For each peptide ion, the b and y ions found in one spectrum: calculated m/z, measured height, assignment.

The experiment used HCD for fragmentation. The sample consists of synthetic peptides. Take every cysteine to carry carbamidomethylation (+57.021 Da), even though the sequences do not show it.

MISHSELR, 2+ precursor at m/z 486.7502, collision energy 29
175.119	7	y1
245.132	13	b2
288.203	16	y2
321.172	21	y5^2+
332.164	3	b3
364.688	52	y6^2+
417.246	4	y3
421.230	14	y7^2+
469.223	4	b4
504.278	34	y4
556.255	1	b5
641.337	17	y5
685.297	3	b6
728.369	100	y6
841.453	13	y7

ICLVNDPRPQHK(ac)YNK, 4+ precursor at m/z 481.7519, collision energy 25
147.113	1	y1
274.122	12	b2
387.206	6	b3
403.888	100	y9^3+
424.219	2	y3
442.230	5	y10^3+
486.274	3	b4
513.267	3	y12^3+
550.962	9	y13^3+
593.298	1	b14^3+
594.325	2	y4
597.308	1	b10^2+
604.305	10	y14^3+
605.328	40	y9^2+
662.841	2	y10^2+
715.344	8	b6
719.863	16	y11^2+
769.397	9	y12^2+

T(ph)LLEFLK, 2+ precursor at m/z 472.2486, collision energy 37
147.113	67	y1
260.197	45	y2
407.265	41	y3
536.308	57	y4
649.392	100	y5
762.476	50	y6

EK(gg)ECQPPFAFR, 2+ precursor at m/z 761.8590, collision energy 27
175.119	5	y1
322.187	6	y2
372.188	5	b2
393.224	10	y3
501.230	6	b3
637.346	11	y5
697.338	5	y10^2+
734.398	100	y6
789.320	8	b5
862.457	11	y7
1022.488	21	y8
1130.494	2	b8
1151.530	28	y9

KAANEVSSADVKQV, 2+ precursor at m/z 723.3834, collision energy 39
118.086	14	y1
200.139	18	b2
246.145	50	y2
271.176	27	b3
374.240	59	y3
385.219	9	b4
473.308	14	y4
514.262	36	b5
613.330	59	b6
664.844	9	b13^2+
700.362	18	b7
787.394	14	b8
858.432	14	b9
973.458	100	b10
1072.527	23	b11
1200.622	5	b12

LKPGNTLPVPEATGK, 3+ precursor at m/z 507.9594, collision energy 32
147.113	4	y1
242.186	28	b2
301.661	84	y6^2+
306.179	16	b6^2+
339.239	8	b3
362.721	8	b7^2+
376.219	8	y4
399.721	8	y8^2+
411.248	8	b8^2+
505.262	8	y5
510.303	4	b5
602.314	100	y6
611.351	76	b6
724.435	60	b7
798.436	48	y8
920.556	20	b9